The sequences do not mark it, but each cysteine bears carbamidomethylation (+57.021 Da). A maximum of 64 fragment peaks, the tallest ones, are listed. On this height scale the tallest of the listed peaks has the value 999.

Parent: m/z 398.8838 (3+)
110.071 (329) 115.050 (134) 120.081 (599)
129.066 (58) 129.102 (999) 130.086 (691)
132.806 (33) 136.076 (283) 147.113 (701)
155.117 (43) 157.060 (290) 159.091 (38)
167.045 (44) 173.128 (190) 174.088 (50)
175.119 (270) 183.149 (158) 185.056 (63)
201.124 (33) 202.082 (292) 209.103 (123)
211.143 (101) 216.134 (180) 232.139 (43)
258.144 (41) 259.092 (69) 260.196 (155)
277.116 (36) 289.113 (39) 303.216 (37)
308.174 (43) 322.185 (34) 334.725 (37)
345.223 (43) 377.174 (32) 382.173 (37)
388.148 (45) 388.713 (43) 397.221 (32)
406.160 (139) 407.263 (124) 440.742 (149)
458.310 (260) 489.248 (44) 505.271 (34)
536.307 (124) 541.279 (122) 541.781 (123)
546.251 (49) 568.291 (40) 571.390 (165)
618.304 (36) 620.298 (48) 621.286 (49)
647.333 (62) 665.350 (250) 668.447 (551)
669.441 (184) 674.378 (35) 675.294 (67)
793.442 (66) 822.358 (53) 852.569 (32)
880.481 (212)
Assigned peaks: imm. F at 120.081; y1-H2O at 129.102; y1-NH3 at 130.086; y1 at 147.113; a2 at 173.128; b2 at 201.124; y2 at 260.196; SNS internal at 289.113; EEF-H2O internal at 388.148; y6-NH3^2 at 388.713; y6^2 at 397.221; EEF internal at 406.160; y3 at 407.263; y7^2 at 440.742; y8-NH3^2 at 489.248; y4 at 536.307; y9^2 at 541.279; y9^2+i at 541.781; y5-H2O at 647.333; y5 at 665.350; y6 at 793.442; y7 at 880.481
Assignment: ISNSKEEFIK
Probability correct: 0.99
Other contenders: none
Calculated mass: 1193.6292 Da
Precursor mass error: +0.3 ppm
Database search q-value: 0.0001
Neutral mass: 1193.630 Da

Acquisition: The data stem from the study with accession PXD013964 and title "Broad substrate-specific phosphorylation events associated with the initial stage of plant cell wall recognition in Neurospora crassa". The sample comes from Neurospora crassa. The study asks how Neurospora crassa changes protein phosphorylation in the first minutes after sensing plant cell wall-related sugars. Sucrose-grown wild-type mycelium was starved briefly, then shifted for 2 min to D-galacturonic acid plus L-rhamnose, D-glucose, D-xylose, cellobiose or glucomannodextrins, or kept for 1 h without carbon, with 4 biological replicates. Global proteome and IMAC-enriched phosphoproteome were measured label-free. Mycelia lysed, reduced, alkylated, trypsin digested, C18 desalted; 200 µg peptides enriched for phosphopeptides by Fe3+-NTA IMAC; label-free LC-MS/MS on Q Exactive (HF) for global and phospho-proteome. Experimental condition: strain: FGSC 2489; genotype: wild type; medium: Vogel's salts, pre-grown on 2% sucrose; treatment: glucomannodextrins; dose: 2 mM; time: 2 minute. Digestion of the proteins employed trypsin.